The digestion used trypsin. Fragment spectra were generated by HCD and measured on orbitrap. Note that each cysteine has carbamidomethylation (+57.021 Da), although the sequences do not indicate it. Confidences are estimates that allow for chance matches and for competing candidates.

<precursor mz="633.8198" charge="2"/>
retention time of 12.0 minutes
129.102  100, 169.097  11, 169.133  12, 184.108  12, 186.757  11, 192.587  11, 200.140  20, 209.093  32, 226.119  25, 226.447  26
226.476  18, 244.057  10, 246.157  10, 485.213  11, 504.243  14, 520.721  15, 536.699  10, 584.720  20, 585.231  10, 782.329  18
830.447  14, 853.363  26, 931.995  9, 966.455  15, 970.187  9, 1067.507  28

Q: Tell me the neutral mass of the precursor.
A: The calculation (m/z − 1.00728) × 2 returns 1265.625 Da.

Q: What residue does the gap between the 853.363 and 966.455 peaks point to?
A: It works out to 113.092, which fits leucine or isoleucine (L/I) (residue mass 113.084).

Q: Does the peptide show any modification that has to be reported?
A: None to report.

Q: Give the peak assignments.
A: y2 246.157, y4 504.243, y6 782.329, y7 853.363, y8 966.455, y9 1067.507, b2 200.140

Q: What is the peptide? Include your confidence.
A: AKTIAYDEEAR
Match confidence: 99%
Other contenders: -

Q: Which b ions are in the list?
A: b2.

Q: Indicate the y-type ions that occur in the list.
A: y2, y4, y6, y7, y8 and y9.